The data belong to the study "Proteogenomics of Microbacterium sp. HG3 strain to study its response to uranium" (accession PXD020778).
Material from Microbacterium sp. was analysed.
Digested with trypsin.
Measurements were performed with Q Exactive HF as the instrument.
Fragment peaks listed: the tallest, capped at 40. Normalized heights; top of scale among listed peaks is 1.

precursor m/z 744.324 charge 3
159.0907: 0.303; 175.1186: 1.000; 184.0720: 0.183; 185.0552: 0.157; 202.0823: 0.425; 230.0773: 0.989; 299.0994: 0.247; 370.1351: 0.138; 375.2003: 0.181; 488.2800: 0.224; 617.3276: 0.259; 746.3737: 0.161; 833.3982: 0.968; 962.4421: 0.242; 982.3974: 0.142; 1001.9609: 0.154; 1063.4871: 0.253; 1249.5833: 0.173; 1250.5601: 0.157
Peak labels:
m/z 175.1186: y1
m/z 375.2003: y3
m/z 488.2800: y4
m/z 617.3276: y5
m/z 746.3737: y6
m/z 833.3982: y7
m/z 962.4421: y8
m/z 1063.4871: y9
m/z 1249.5833: y10
m/z 230.0773: b2
m/z 982.3974: b9
m/z 299.0994: b3-H2O
m/z 370.1351: b4-H2O
m/z 202.0823: a2
m/z 159.0907: W immonium
Plausible peptides:
- NDSAAHRDDWTESEELAER [very strong]
Chemical formula: C90H135N29O38 | Theoretical neutral mass: 2229.9523 Da | Share of listed intensity explained: 90% | Backbone bonds with an ion: 10 of 18 | Observed mass: 2229.950 Da | Stretches of unproven order: N1-D2, S3-D9, A17-E18